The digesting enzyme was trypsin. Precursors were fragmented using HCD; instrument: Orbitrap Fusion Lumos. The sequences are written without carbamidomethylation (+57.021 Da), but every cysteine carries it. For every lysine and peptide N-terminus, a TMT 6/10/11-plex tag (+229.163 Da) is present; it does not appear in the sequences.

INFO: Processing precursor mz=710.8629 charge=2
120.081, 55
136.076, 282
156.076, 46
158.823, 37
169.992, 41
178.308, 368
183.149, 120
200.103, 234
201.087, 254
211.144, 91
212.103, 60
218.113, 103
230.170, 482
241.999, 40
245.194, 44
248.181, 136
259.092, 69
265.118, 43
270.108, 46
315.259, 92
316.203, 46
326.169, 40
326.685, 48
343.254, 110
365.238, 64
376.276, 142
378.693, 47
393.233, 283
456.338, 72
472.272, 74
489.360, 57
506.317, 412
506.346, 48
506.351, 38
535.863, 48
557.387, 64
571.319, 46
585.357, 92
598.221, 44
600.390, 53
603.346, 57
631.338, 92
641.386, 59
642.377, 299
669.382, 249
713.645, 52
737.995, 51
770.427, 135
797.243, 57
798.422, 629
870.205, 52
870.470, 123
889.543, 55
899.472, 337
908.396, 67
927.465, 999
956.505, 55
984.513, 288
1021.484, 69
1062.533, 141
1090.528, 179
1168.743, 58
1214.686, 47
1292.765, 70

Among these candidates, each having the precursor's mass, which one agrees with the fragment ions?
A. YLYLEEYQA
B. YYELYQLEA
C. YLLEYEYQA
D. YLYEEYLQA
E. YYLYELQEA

Selected: D, YLYEEYLQA.

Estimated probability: 0.99
Annotated peaks: 927.47 -> b5, 798.42 -> b4, 230.17 -> cleaved tag, 506.32 -> b2, 899.47 -> a5, 393.23 -> b1, 136.08 -> imm. Y, 201.09 -> y2-NH3, 669.38 -> b3, 200.10 -> y2-H2O, 1090.53 -> b6, 1062.53 -> a6, 770.43 -> a4, 218.11 -> y2, 259.09 -> EE internal, 365.24 -> a1, 641.39 -> a3